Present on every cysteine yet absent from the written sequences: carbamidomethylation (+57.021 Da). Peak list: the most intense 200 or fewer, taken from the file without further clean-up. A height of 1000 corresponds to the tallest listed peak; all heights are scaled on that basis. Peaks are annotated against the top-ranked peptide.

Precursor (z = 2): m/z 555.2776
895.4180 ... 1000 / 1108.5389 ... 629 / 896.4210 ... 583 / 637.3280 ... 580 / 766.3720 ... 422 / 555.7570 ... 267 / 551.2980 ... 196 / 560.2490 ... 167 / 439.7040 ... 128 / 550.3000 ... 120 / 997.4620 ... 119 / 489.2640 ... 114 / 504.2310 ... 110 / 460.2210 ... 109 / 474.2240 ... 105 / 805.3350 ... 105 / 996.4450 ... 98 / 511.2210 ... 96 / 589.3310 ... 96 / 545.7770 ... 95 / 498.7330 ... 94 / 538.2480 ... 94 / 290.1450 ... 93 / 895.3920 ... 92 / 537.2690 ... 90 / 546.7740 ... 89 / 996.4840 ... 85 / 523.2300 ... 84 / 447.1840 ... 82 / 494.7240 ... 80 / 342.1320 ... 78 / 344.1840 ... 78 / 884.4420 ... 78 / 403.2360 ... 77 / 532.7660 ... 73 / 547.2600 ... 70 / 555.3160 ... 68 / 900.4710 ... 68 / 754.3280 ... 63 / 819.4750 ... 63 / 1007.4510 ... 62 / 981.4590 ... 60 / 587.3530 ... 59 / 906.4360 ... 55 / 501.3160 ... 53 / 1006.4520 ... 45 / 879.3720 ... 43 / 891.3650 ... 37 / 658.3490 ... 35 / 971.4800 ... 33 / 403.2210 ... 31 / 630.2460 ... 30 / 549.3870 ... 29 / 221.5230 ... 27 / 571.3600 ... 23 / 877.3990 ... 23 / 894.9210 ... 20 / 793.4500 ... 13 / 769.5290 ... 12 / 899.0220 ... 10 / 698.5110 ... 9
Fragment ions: [(290.1450, "y2"), (403.2360, "y3"), (550.3000, "y4"), (637.3280, "y5"), (766.3720, "y6"), (895.4180, "y7"), (996.4450, "y8"), (498.7330, "y8²⁺"), (344.1840, "b3"), (560.2490, "b5"), (877.3990, "y7-H2O"), (439.7040, "y7-NH3²⁺"), (896.4210, "y7 13C")]
Candidate: LTEESFLDR
Confidence: confident
PTMs: none | Chemical formula: C48H76N12O18 | Calculated mass: 1108.5401 Da | Mass error: +0.5 ppm | Bonds covered: 7 of 8 | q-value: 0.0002 | Precursor neutral mass: 1108.541 Da | Residues the ladder does not order: D8-R9

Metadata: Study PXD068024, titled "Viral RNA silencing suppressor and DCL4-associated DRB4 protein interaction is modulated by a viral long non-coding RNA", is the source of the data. The specimen is from Nicotiana benthamiana. Sample details: material: leaf; treatment: TurboID-EYFP-p14 (bait); extract: streptavidin enrichment of biotinylated proteins; dose: 200 µM biotin; time: 40 h post-infiltration plus 6 h biotin; method: timsTOF Pro 2, DDA. Proteins were proteolysed with trypsin.